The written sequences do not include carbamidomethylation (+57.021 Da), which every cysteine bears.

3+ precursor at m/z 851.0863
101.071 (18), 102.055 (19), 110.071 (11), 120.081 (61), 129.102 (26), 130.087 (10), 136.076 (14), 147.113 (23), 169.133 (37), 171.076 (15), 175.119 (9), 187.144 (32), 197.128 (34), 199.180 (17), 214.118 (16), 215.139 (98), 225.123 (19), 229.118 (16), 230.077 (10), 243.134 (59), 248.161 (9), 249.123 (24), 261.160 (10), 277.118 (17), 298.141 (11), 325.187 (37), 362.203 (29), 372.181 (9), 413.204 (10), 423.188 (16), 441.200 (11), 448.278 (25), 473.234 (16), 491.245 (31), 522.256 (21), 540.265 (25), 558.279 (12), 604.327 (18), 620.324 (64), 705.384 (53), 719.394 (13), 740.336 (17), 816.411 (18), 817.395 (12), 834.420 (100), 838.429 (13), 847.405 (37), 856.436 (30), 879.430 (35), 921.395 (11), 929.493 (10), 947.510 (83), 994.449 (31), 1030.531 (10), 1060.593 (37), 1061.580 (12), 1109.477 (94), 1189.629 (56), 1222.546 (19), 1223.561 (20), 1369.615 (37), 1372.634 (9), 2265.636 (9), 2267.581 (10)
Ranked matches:
* ELSTSTGNMLDNVELIETLENTK | confident, 99%
Precursor error: -0.0 ppm; Intensity explained: 46%; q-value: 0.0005
Marked peaks:
* 147.113 = y1
* 248.161 = y2
* 362.203 = y3
* 491.245 = y4
* 604.327 = y5
* 705.384 = y6
* 834.420 = y7
* 947.510 = y8
* 1060.593 = y9
* 1189.629 = y10
* 243.134 = b2
* 921.395 = b9
* 129.102 = y1-H2O
* 130.087 = y1-NH3
* 473.234 = y4-H2O
* 816.411 = y7-H2O
* 817.395 = y7-NH3
* 929.493 = y8-H2O
* 225.123 = b2-H2O
* 413.204 = b4-H2O
* 102.055 = a1
* 215.139 = a2
* 214.118 = int NV
* 229.118 = int LD
* 230.077 = int DN

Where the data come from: Species sampled: Drosophila melanogaster. Sample conditions: strain: w1118; material: sperm from seminal vesicles; time: 7 days old; medium: cornmeal medium. Enzyme: trypsin. Instrument = Q Exactive.